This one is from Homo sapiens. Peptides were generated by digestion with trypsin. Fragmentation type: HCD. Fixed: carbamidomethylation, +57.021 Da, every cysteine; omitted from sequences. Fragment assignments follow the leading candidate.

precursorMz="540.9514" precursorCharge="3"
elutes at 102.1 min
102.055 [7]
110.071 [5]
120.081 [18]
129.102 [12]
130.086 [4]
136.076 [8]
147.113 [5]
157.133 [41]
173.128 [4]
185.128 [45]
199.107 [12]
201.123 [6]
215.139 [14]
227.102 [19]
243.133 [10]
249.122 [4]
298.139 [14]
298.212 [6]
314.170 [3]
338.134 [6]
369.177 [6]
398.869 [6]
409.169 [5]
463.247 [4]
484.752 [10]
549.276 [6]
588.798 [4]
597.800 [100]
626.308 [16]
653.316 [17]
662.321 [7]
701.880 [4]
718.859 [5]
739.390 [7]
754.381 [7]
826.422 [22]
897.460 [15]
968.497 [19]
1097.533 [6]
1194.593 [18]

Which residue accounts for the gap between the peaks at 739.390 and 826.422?
Subtraction gives 87.032, which matches the residue mass of serine (S) (87.032).

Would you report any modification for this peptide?
No modifications to list.

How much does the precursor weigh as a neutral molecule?
Computed: 1619.832 Da. Method: (m/z − 1.00728) × 3.

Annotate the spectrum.
102.055 is Imm-E, 129.102 is y1-H2O, 130.086 is y1-NH3, 136.076 is Imm-Y, 147.113 is y1, 157.133 is a2, 173.128 is int SI-CO, 185.128 is b2, 199.107 is int EP-CO, 201.123 is int SI, 215.139 is int LE-CO, 227.102 is int EP, 243.133 is int LE, 298.139 is int PEA, 298.212 is b3, 314.170 is int ALE, 369.177 is int PEAA, 463.247 is y3, 484.752 is y8 2+, 549.276 is y9 2+, 588.798 is y10-H2O 2+, 597.800 is y10 2+, 626.308 is y4, 653.316 is y11-H2O 2+, 662.321 is y11 2+, 718.859 is y12 2+, 739.390 is y5, 754.381 is y13 2+, 826.422 is y6, 897.460 is y7, 968.497 is y8, 1097.533 is y9, 1194.593 is y10

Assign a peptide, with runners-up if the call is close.
  IALEPEAASIYCRK (0.99)

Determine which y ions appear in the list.
y1, y3, y4, y5, y6, y7, y8, y9, y10, y11, y12 and y13.

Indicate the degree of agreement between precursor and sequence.
Error in ppm: -1.1 (calculated m/z 540.9520).

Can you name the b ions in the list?
b2 and b3.

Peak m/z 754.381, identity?
m/z: 754.381 | Ion: y13 2+ | Description: the last 13 residues (ALEPEAASIYCRK), charge 2+